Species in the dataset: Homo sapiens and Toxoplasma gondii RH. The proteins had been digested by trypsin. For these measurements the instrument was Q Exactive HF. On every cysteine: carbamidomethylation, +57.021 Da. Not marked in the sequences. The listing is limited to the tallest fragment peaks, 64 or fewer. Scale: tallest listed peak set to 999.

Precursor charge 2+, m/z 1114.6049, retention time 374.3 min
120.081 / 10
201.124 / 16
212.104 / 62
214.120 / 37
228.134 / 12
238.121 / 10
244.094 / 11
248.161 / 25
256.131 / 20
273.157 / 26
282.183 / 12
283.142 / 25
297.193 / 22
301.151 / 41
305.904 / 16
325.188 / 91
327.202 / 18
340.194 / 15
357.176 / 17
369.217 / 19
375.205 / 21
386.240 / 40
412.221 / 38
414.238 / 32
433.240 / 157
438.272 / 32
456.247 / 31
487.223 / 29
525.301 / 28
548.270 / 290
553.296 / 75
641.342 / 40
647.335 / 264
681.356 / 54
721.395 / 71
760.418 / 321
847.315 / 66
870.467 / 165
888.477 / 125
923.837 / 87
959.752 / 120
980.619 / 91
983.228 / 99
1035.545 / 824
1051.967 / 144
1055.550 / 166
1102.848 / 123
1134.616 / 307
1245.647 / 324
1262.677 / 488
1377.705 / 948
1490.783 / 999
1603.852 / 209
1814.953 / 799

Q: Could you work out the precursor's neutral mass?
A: 2227.195 Da, from (m/z − 1.00728) × 2.

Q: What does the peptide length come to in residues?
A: 21 residues in total.

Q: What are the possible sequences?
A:
#1 GGVLSPNILDQVFQLVDGQTK (prob. 99%)

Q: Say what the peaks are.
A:
| m/z | ion |
|---|---|
| 120.081 | F immonium |
| 201.124 | int(LS) |
| 212.104 | int(PN) |
| 214.120 | b(3) |
| 228.134 | int(NI) |
| 244.094 | int(DQ) |
| 248.161 | y(2) |
| 325.188 | int(PNI) |
| 327.202 | b(4) |
| 357.176 | int(LDQ) |
| 375.205 | int(QVF) |
| 386.240 | a(5) |
| 412.221 | int(LSPN) |
| 414.238 | b(5) |
| 433.240 | y(4) |
| 438.272 | int(PNIL) |
| 456.247 | int(NILD) |
| 548.270 | y(5) |
| 553.296 | int(PNILD) |
| 647.335 | y(6) |
| 681.356 | int(PNILDQ) |
| 721.395 | b(8)-NH3 |
| 760.418 | y(7) |
| 870.467 | y(8)-H2O |
| 888.477 | y(8) |
| 1035.545 | y(9) |
| 1134.616 | y(10) |
| 1245.647 | y(11)-NH3 |
| 1262.677 | y(11) |
| 1377.705 | y(12) |
| 1490.783 | y(13) |
| 1603.852 | y(14) |
| 1814.953 | y(16) |

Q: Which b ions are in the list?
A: b3, b4 and b5.

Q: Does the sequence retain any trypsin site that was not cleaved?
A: No.

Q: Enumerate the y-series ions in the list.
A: y2, y4, y5, y6, y7, y8, y9, y10, y11, y12, y13, y14 and y16.

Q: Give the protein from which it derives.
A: SAG-related sequence SRS14A (TGVEG_254060, V4Z8J2, Toxoplasma gondii), residues 237 to 257.